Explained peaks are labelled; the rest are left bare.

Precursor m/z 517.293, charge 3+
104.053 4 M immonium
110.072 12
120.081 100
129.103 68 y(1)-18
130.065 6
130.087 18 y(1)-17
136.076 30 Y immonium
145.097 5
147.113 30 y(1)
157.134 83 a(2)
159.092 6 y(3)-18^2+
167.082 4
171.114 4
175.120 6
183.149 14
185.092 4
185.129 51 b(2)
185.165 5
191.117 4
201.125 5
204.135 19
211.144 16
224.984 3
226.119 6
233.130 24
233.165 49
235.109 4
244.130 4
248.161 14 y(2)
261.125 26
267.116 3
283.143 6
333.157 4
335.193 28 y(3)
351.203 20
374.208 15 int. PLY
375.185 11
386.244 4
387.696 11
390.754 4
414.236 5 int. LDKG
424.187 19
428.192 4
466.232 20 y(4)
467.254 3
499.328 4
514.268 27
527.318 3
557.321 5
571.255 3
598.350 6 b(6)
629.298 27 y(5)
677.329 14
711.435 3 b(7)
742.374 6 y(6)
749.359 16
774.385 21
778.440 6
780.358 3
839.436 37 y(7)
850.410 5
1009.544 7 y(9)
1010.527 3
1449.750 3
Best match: LALDKGLPLYMSTK 99%
Mods: none
Molecular formula: C71H120N16O20S
Theoretical neutral mass: 1548.8586 Da
Bonds covered: 10 of 13
Stretches of unproven order: L1-A2, L3-K5

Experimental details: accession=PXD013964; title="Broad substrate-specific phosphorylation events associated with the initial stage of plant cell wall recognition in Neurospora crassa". The sample under study is from Neurospora crassa. The proteins were cleaved with trypsin. Mass spectrometer: Q Exactive.